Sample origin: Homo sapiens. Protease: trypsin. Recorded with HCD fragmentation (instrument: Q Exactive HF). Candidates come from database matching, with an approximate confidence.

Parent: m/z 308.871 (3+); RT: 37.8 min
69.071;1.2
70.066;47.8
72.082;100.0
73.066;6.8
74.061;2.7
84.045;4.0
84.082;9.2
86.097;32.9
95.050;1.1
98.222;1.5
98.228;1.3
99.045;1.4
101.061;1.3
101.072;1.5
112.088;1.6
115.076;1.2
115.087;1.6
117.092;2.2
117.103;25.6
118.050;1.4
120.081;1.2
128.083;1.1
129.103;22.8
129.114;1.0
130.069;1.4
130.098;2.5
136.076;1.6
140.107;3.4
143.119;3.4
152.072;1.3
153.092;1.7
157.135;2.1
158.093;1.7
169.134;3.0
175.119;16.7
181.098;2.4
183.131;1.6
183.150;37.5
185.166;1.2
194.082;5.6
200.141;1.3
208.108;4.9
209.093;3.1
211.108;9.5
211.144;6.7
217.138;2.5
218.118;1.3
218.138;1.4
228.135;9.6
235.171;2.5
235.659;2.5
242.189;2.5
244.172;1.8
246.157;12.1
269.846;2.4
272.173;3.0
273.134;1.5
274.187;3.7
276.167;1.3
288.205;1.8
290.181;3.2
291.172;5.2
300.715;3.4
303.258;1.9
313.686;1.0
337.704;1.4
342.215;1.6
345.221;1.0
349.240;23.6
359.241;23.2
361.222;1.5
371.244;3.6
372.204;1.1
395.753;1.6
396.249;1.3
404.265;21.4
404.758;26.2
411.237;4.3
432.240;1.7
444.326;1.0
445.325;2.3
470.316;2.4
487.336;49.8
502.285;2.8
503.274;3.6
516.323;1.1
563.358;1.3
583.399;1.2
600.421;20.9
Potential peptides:
  VQPIKLAR, probability 0.99
Molecular formula: C42H77N13O10
Theoretical neutral mass: 923.5916 Da
Explained intensity: 69%
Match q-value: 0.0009
From protein: Small ribosomal subunit protein eS28 (RPS28, P62857)
Protein positions: 6-13
Order not fixed by the main ion series: V1-Q2
What each peak is: immonium P 70.07; immonium V 72.08; immonium Q-NH3 84.05; immonium K-NH3 84.08; immonium L/I 86.10; immonium Q 101.07; immonium R-NH3 112.09; immonium R 129.11; y1-NH3 158.09; y1 175.12; internal PI-CO 183.15; a2 200.14; b2-NH3 211.11; internal PI 211.14; b2 228.14; y4-NH3++ 235.66; internal IK 242.19; y4++ 244.17; y2 246.16; y5++ 300.72; y3-NH3 342.22; y6++ 349.24; y3 359.24; y7-NH3++ 404.76; y4 487.34; y5-NH3 583.40; y5 600.42